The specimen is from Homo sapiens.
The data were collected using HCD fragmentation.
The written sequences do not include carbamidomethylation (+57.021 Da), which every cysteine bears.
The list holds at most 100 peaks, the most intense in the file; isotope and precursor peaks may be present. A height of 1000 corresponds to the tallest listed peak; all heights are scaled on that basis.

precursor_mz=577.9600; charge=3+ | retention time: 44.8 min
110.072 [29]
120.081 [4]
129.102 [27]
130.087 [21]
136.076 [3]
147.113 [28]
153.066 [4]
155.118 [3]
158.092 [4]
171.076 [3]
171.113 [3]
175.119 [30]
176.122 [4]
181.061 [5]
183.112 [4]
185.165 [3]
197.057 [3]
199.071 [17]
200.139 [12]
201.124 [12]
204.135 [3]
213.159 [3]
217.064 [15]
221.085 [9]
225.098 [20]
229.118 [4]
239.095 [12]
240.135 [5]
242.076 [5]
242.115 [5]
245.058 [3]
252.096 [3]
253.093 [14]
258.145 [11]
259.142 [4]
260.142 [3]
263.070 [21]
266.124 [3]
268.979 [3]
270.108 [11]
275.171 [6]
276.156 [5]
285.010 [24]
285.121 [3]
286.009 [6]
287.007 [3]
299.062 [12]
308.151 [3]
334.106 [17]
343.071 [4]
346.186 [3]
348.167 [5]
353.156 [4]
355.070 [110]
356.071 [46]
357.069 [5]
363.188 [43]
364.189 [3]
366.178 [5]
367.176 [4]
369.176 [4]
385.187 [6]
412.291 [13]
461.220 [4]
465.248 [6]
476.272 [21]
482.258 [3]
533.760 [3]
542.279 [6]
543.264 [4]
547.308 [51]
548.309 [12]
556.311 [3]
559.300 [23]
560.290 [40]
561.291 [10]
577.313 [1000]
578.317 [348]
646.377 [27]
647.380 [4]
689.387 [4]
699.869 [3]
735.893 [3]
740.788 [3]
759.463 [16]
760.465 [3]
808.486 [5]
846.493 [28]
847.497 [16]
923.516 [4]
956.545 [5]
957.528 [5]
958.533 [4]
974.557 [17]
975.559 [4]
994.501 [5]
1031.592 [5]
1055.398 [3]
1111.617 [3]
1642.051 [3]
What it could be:
1) M(ox)DASLSHQSLVALSEK [high]
Mods: oxidation on M1; Formula: C72H122N20O27S; Monoisotopic mass: 1730.8509 Da; Precursor mass error: +4.2 ppm; Explained intensity: 19%; Protein match: HAUS augmin-like complex subunit 1 (HAUS1, Q96CS2); Location: 208-223; Precursor neutral mass: 1730.858 Da; Stretches of unproven order: M1-D2, S4-S6
Fragment ions: 110.07 = Imm-H; 129.10 = y(1)-H2O; 130.09 = y(1)-NH3; 147.11 = y(1); 199.07 = b(2)-CH4SO; 245.06 = b(2)-H2O; 258.15 = y(2)-H2O; 263.07 = b(2); 270.11 = b(3)-CH4SO; 276.16 = y(2); 334.11 = b(3); 353.16 = internal-SHQ; 363.19 = y(3); 364.19 = y(3) M+1; 476.27 = y(4); 547.31 = y(5); 548.31 = y(5) M+1; 556.31 = y(10)++; 646.38 = y(6); 647.38 = y(6) M+1; 759.46 = y(7); 760.47 = y(7) M+1; 846.49 = y(8); 847.50 = y(8) M+1; 956.55 = y(9)-H2O; 957.53 = y(9)-NH3; 958.53 = y(9)-NH3 M+1; 974.56 = y(9); 975.56 = y(9) M+1; 1111.62 = y(10)